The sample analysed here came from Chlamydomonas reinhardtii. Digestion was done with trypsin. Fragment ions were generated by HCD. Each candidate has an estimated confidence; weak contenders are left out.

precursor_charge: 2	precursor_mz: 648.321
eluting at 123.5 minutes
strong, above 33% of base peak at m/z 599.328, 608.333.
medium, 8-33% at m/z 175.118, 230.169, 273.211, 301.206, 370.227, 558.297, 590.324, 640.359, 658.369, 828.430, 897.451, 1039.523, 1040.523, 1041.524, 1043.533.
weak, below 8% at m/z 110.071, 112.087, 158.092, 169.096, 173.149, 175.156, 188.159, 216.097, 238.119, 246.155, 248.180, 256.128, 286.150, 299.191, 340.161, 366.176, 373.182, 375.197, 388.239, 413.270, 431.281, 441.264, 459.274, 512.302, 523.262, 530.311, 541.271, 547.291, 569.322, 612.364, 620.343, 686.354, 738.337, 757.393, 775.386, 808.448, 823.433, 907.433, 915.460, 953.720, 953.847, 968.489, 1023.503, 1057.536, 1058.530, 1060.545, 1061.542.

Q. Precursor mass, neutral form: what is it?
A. 1294.627 Da, where the mass equals 2 times (m/z − 1.00728).

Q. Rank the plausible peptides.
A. {"[+229.1629]-AS[+79.9663]AAGAPASQR": "99%"}

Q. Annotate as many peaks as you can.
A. R-NH3 immonium = 112.09 | y1-NH3 = 158.09 | internal AP = 169.10 | y1 = 175.12 | internal SQ = 216.10 | cleaved tag = 230.17 | internal PAS-H2O = 238.12 | internal PAS = 256.13 | a1 = 273.21 | y2-NH3 = 286.15 | b1 = 301.21 | b2-H3PO4 = 370.23 | y3-NH3 = 373.18 | b3-H3PO4 = 441.26 | b4-H3PO4 = 512.30 | y5-NH3 = 541.27 | y5 = 558.30 | b5-H3PO4 = 569.32 | prec-H3PO4++ = 599.33 | b6-H3PO4 = 640.36 | y7 = 686.35 | b6 = 738.34 | y8 = 757.39 | b8-H3PO4 = 808.45 | y9 = 828.43 | y10-H3PO4 = 897.45

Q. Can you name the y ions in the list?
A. y1, y5, y7, y8 and y9.

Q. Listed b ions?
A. b1 and b6.